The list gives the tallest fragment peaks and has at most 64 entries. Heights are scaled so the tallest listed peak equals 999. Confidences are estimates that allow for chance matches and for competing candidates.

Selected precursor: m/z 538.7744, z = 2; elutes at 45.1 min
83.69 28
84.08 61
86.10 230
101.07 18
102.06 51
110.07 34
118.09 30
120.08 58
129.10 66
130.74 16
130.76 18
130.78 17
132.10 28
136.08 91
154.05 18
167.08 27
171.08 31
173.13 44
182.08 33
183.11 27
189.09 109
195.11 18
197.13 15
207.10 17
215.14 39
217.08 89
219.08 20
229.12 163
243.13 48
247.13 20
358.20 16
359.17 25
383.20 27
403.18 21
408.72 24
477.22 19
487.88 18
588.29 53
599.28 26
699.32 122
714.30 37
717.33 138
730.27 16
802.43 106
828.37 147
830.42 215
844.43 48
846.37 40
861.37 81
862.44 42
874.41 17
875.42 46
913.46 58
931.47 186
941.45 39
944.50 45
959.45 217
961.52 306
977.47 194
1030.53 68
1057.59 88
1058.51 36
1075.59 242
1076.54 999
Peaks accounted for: 118.09 y1 +V; 247.13 y2 +E; 961.52 y8; 403.18 b3 +DMR; 588.29 b5 +GK; 717.33 b6 +E; 359.17 b6++; 830.42 b7 +L; 959.45 b8 +E; 229.12 y2-H2O; 699.32 b6-H2O; 941.45 b8-H2O; 219.08 a2; 802.43 a7; 931.47 a8; 1076.54 parent; 84.08 immonium K-NH3; 86.10 immonium L/I; 102.06 immonium E
Top candidate: DMRGKELEV
Certainty: 99%
Modifications: none
Molecular formula: C44H77N13O16S
Error: +1.0 ppm
Matched intensity: 57%
Bonds covered: 6 of 8
Precursor neutral mass: 1075.534 Da
Likely co-fragmented peptide: SEFDSEHNL, 2+, precursor 539.23. Ions: 132.10 y1; 217.08 b2; 383.20 y3; 599.28 y5; 714.30 y6; 861.37 y7

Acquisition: Derived from Homo sapiens. Prep note: protease digestion skipped. Tandem mass spectra were obtained on orbitrap.